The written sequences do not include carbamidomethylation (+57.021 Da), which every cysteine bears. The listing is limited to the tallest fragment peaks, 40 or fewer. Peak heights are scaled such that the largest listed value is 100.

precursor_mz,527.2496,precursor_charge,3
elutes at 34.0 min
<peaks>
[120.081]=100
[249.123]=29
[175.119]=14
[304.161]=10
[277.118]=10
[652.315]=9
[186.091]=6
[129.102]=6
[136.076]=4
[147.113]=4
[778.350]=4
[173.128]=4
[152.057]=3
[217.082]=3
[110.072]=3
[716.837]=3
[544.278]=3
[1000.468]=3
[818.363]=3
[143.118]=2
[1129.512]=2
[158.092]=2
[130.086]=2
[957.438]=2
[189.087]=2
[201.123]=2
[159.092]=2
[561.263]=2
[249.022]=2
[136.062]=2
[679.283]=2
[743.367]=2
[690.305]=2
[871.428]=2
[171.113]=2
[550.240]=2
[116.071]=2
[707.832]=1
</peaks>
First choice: FESEIRQEQEER, 99%
Modifications: none
Chemical formula: C65H102N20O26
Calculated monoisotopic mass: 1578.7274 Da
Precursor mass error: -0.3 ppm
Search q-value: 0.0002
Stretches of unproven order: S3-E4, I5-R6, Q9-E10
Fragment assignments: F immonium = 120.081 | y(1)-NH3 = 158.092 | y(1) = 175.119 | internal ES-CO = 189.087 | internal ES = 217.082 | a(2) = 249.123 | b(2) = 277.118 | y(2) = 304.161 | y(8)²⁺ = 544.278 | y(4) = 561.263 | y(10)²⁺ = 652.315 | y(5) = 690.305 | y(11)-H2O²⁺ = 707.832 | y(11)²⁺ = 716.837 | y(6) = 818.363 | y(7)-NH3 = 957.438

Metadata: The protease here was trypsin. The mass spectrometer was Q Exactive.